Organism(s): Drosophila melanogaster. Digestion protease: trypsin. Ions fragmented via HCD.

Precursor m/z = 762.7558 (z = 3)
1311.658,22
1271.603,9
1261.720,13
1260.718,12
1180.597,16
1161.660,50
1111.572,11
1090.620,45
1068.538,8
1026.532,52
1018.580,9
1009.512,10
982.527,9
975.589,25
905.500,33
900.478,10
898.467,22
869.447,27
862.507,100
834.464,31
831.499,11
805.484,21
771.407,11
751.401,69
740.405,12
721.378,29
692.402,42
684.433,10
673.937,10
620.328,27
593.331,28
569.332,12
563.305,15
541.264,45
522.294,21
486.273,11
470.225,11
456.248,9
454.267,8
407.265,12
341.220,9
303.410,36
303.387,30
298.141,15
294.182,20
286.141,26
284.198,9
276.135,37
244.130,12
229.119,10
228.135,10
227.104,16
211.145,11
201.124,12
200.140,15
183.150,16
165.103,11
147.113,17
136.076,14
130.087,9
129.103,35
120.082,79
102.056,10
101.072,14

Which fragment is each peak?
mz,ion
147.113,y1 +K
294.182,y2 +F
407.265,y3 +L
522.294,y4 +D
593.331,y5 +A
692.402,y6 +V
805.484,y7 +I
862.507,y8 +G
975.589,y9 +I
1090.620,y10 +D
1161.660,y11 +A
1260.718,y12 +V
244.130,b2 +KD
470.225,b4 +PE
541.264,b5 +A
751.401,b7 +PI
898.467,b8 +F
1026.532,b9 +Q
563.305,b10(2+) +V
1311.658,b12 +AD
129.103,y1-18
130.087,y1-17
227.104,b2-17
1009.512,b9-17
183.150,internal PI-28
200.140,internal QV-28
201.124,internal DI-28
211.145,internal PI
228.135,internal QV
229.119,internal DI
276.135,internal FQ
284.198,internal IGI
286.141,internal VAD
298.141,internal PEA
341.220,internal GIVA
486.273,internal PIFQ
101.072,Imm-Q
102.056,Imm-E
120.082,Imm-F
1261.720,y12 iso1

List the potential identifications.
* KDPEAPIFQVADIGIVADLFK [0.99]

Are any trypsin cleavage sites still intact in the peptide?
Missed sites: 1, after K1.

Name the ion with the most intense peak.
The signal at m/z 862.507 is annotated y8: the last 8 residues (GIVADLFK), charge 1+.

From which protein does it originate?
LD07532p (wal, Q7KLW5), residues 311 to 331.